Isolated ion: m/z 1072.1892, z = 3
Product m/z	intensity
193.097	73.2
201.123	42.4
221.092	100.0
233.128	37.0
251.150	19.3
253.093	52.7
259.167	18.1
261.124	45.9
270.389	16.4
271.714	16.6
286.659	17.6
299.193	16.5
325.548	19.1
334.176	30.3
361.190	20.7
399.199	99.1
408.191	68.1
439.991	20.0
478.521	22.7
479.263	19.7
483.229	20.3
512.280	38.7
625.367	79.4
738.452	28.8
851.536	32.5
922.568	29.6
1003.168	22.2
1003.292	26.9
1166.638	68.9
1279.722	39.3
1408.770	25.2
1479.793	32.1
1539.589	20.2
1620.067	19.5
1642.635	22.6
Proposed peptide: GYLSPYFVTNSETM[Oxidation]EAELDEALILIHDK
Certainty: 0.90
Chemical formula: C144H220N32O49S
Calculated mass: 3213.5428 Da
Intensity explained: 76%
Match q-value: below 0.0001
Species: Chlorobaculum tepidum
Neutral mass: 3213.546 Da
Ions assigned: a2 = 193.097 | internal LS = 201.123 | b2 = 221.092 | internal PY-CO = 233.128 | internal IH = 251.150 | internal HD = 253.093 | internal PY = 261.124 | b3 = 334.176 | y3 = 399.199 | internal PYF = 408.191 | internal LIHD = 479.263 | y4 = 512.280 | y5 = 625.367 | y6 = 738.452 | y7 = 851.536 | y8 = 922.568 | y10 = 1166.638 | y11 = 1279.722 | y12 = 1408.770 | y13 = 1479.793

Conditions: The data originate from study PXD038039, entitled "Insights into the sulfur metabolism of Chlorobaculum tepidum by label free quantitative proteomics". The material is from Chlorobaculum tepidum TLS. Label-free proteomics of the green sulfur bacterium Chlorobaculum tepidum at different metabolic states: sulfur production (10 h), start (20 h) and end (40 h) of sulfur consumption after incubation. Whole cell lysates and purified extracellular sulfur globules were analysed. Experimental condition: material: whole cell lysate; time: 40 hours post incubation. For digestion, trypsin was used. Fragment ions were generated by HCD.